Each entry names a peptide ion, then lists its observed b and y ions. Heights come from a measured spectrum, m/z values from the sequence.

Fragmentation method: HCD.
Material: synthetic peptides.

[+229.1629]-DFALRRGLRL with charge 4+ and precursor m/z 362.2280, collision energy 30
295.203 (10) (y7^3+)
307.708 (20) (y5^2+)
318.882 (10) (y8^3+)
345.197 (619) (b1)
367.905 (999) (y9^3+)
386.903 (10) (b8^3+)
438.937 (20) (b9^3+)
442.301 (10) (y7^2+)
458.309 (30) (y4)
477.820 (10) (y8^2+)
492.266 (190) (b2)
563.303 (40) (b3)

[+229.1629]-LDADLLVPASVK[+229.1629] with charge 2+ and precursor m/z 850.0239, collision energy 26
343.254 (100) (b1)
376.276 (166) (y1)
458.281 (200) (b2)
475.344 (33) (y2)
529.318 (33) (b3)
562.376 (33) (y3)
644.345 (333) (b4)
730.466 (999) (y5)
757.429 (166) (b5)
829.534 (233) (y6)
870.513 (333) (b6)
942.619 (133) (y7)
969.582 (766) (b7)
1055.703 (200) (y8)
1170.729 (33) (y9)
1241.767 (100) (y10)
1356.794 (67) (y11)

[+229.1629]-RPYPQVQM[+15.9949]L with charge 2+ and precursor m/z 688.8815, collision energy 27
132.102 (40) (y1)
279.137 (390) (y2)
386.271 (450) (b1)
407.196 (140) (y3)
436.253 (70) (b5^2+)
485.787 (210) (b6^2+)
549.817 (649) (b7^2+)
623.334 (999) (b8^2+)
646.387 (250) (b3)
731.376 (240) (y6)
871.499 (100) (b5)
970.567 (280) (b6)
991.492 (200) (y8)
1098.626 (250) (b7)

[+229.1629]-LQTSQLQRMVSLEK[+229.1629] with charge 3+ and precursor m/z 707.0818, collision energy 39
343.254 (533) (b1)
376.276 (999) (y1)
471.313 (333) (b2)
505.318 (266) (y2)
572.361 (133) (b3)
592.851 (133) (b8^2+)
610.355 (67) (y8^2+)
618.402 (200) (y3)
658.371 (133) (b9^2+)
659.393 (133) (b4)
705.434 (599) (y4)
730.926 (67) (y10^2+)
751.422 (133) (b11^2+)
774.443 (133) (y11^2+)
787.451 (333) (b5)
804.503 (200) (y5)
824.966 (133) (y12^2+)
872.485 (200) (b13^2+)
888.996 (266) (y13^2+)
900.535 (200) (b6)
935.543 (200) (y6)

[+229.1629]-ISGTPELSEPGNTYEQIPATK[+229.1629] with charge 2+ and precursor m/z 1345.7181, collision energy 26
343.254 (80) (b1)
376.276 (120) (y1)
430.286 (40) (b2)
477.323 (70) (y2)
487.308 (20) (b3)
548.361 (10) (y3)
588.355 (250) (b4)
645.413 (999) (y4)
758.497 (70) (y5)
774.417 (20) (y12^2+)
814.451 (80) (b6)
886.556 (60) (y6)
927.535 (100) (b7)
1014.567 (70) (b8)
1015.599 (50) (y7)
1052.044 (50) (y17^2+)
1143.609 (300) (b9)
1174.595 (20) (y20^2+)
1178.662 (20) (y8)
1279.710 (20) (y9)
1411.727 (20) (b12)
1547.827 (130) (y12)
1676.869 (20) (y13)
1763.901 (10) (y14)
1932.939 (10) (b16)

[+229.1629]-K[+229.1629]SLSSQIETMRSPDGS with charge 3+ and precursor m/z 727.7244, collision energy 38
106.050 (60) (y1)
163.071 (30) (y2)
294.218 (140) (b1^2+)
337.734 (270) (b2^2+)
375.151 (210) (y4)
394.276 (220) (b3^2+)
437.792 (300) (b4^2+)
462.183 (120) (y5)
481.308 (320) (b5^2+)
545.337 (999) (b6^2+)
587.428 (90) (b1)
601.879 (320) (b7^2+)
618.284 (80) (y6)
666.400 (370) (b8^2+)
716.924 (250) (b9^2+)
749.325 (80) (y7)
782.444 (90) (b10^2+)
850.372 (250) (y8)
979.415 (280) (y9)
1089.667 (120) (b6)
1092.499 (180) (y10)
1307.590 (70) (y12)
1394.622 (40) (y13)

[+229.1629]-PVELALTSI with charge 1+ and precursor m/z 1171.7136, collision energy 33
426.291 (250) (b2)
555.334 (789) (b3)
668.418 (689) (b4)
739.455 (999) (b5)
852.539 (669) (b6)
953.587 (300) (b7)
1040.619 (80) (b8)

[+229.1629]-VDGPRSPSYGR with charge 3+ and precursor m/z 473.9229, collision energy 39
175.119 (130) (y1)
232.140 (30) (y2)
290.148 (90) (y5^2+)
329.239 (80) (b1)
333.664 (10) (y6^2+)
377.724 (120) (b5^2+)
395.204 (30) (y3)
421.240 (40) (b6^2+)
444.266 (519) (b2)
460.241 (30) (y8^2+)
482.236 (80) (y4)
488.752 (999) (y9^2+)
501.287 (130) (b3)
513.282 (80) (b8^2+)
546.265 (20) (y10^2+)
579.289 (150) (y5)
594.814 (20) (b9^2+)
623.325 (40) (b10^2+)
666.321 (90) (y6)

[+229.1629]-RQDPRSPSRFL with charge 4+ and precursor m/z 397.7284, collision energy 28
257.669 (10) (b2^2+)
294.842 (10) (b5^3+)
315.182 (999) (b3^2+)
480.275 (779) (y8^2+)
619.356 (20) (y5)
706.388 (20) (y6)

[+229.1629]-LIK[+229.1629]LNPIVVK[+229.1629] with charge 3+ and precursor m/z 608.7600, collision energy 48
343.254 (869) (b1)
376.276 (869) (y1)
407.302 (569) (b3^2+)
456.338 (400) (b2)
463.844 (220) (b4^2+)
475.344 (569) (y2)
520.865 (999) (b5^2+)
569.392 (140) (b6^2+)
574.413 (420) (y3)
625.934 (70) (b7^2+)
675.468 (20) (b8^2+)
687.497 (60) (y4)
784.549 (190) (y5)
813.596 (90) (b3)
898.592 (30) (y6)
926.680 (20) (b4)
1011.676 (20) (y7)
1040.723 (70) (b5)

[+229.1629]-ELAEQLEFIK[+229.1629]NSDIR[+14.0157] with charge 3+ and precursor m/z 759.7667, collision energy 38
189.135 (140) (y1)
302.219 (999) (y2)
359.213 (130) (b1)
472.297 (90) (b2)
543.334 (90) (b3)
618.369 (50) (y8^2+)
672.377 (120) (b4)
682.890 (20) (y9^2+)
739.432 (10) (y10^2+)
800.435 (130) (b5)
803.462 (30) (y11^2+)
830.490 (70) (b10^2+)
867.983 (20) (y12^2+)
887.511 (30) (b11^2+)
903.502 (50) (y13^2+)
913.519 (50) (b6)
931.027 (10) (b12^2+)
960.044 (50) (y14^2+)
975.578 (30) (y6)
988.541 (729) (b13^2+)
1042.562 (80) (b7)
1045.083 (30) (b14^2+)
1088.662 (20) (y7)
1189.630 (50) (b8)
1235.731 (20) (y8)
1302.714 (20) (b9)
1364.774 (20) (y9)